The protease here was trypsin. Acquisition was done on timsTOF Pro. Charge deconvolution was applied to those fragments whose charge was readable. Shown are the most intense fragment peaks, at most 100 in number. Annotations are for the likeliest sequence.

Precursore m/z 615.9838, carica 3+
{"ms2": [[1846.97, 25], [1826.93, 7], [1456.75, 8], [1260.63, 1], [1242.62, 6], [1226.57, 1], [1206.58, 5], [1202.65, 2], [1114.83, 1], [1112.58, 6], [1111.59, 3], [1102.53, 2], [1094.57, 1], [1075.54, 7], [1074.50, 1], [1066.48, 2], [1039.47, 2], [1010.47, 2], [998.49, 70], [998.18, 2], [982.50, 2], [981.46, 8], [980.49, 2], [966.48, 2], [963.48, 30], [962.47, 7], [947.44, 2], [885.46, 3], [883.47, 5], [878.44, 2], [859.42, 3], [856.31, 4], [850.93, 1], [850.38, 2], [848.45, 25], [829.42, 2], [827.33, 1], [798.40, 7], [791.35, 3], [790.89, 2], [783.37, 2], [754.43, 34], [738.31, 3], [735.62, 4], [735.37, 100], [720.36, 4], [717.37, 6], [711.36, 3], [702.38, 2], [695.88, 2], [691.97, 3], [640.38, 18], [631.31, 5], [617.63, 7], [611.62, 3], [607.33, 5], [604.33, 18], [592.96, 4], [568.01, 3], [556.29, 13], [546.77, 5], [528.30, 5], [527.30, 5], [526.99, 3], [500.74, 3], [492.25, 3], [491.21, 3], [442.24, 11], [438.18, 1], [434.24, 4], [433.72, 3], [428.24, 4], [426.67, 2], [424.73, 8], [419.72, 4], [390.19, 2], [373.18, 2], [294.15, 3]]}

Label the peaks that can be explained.
ion	m/z
y3	390.19
y4	604.33
y5	735.37
y6	848.45
y6++	424.73
y7	963.48
y8++	546.77
y9	1206.58
y12++	798.40
b4	527.30
b5	640.38
b6	754.43
b7	883.47
b7++	442.24
b8	998.49
b9	1111.59
b9++	556.29
b10	1242.62
b11	1456.75
y4-NH3++	294.15
y5-H2O	717.37
y8-H2O	1074.50
b7-NH3++	433.72
b8-H2O	980.49
b8-NH3	981.46
b9-NH3	1094.57
b11-NH3++	720.36

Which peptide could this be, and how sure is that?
{"IHYLLNEDIMK[hydroxyisobutyryl]NEK": "90%"}